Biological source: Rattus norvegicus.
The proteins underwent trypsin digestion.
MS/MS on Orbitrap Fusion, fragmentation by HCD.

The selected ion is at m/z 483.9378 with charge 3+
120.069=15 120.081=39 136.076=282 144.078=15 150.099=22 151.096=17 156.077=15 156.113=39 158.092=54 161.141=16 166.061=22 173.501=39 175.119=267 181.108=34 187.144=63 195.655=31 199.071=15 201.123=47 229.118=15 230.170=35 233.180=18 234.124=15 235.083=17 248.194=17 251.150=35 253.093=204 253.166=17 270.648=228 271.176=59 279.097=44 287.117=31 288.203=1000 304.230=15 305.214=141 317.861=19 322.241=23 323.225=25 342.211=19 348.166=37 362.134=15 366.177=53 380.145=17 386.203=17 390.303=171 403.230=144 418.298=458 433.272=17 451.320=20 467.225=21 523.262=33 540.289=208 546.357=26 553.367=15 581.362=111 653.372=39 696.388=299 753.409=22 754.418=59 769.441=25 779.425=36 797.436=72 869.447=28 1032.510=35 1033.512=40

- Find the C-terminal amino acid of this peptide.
  R = arginine.

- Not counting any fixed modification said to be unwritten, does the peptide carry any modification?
  Yes. What should be reported: a TMTpro tag on the N-terminus.

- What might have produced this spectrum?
  [TMTpro]-IYDTIHDIR
Match confidence: 0.99

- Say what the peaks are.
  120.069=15 [none] 120.081=39 [none] 136.076=282 [imm(Y)] 144.078=15 [none] 150.099=22 [none] 151.096=17 [none] 156.077=15 [none] 156.113=39 [none] 158.092=54 [y1-NH3] 161.141=16 [none] 166.061=22 [none] 173.501=39 [none] 175.119=267 [y1] 181.108=34 [none] 187.144=63 [none] 195.655=31 [none] 199.071=15 [none] 201.123=47 [int. DI-CO] 229.118=15 [int. DI] 230.170=35 [none] 233.180=18 [none] 234.124=15 [none] 235.083=17 [none] 248.194=17 [none] 251.150=35 [int. IH] 253.093=204 [int. HD] 253.166=17 [none] 270.648=228 [y4(2+)] 271.176=59 [y2-NH3] 279.097=44 [int. YD] 287.117=31 [none] 288.203=1000 [y2] 304.230=15 [none] 305.214=141 [intact tag] 317.861=19 [none] 322.241=23 [none] 323.225=25 [none] 342.211=19 [none] 348.166=37 [none] 362.134=15 [int. YDT-H2O] 366.177=53 [int. IHD] 380.145=17 [int. YDT] 386.203=17 [y3-NH3] 390.303=171 [a1] 403.230=144 [y3] 418.298=458 [b1] 433.272=17 [none] 451.320=20 [none] 467.225=21 [int. DTIH] 523.262=33 [y4-NH3] 540.289=208 [y4] 546.357=26 [none] 553.367=15 [a2] 581.362=111 [b2] 653.372=39 [y5] 696.388=299 [b3] 753.409=22 [none] 754.418=59 [y6] 769.441=25 [a4] 779.425=36 [b4-H2O] 797.436=72 [b4] 869.447=28 [y7] 1032.510=35 [y8] 1033.512=40 [y8 iso1]

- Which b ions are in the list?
  b1, b2, b3 and b4.

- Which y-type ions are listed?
  y1, y2, y3, y4, y5, y6, y7 and y8.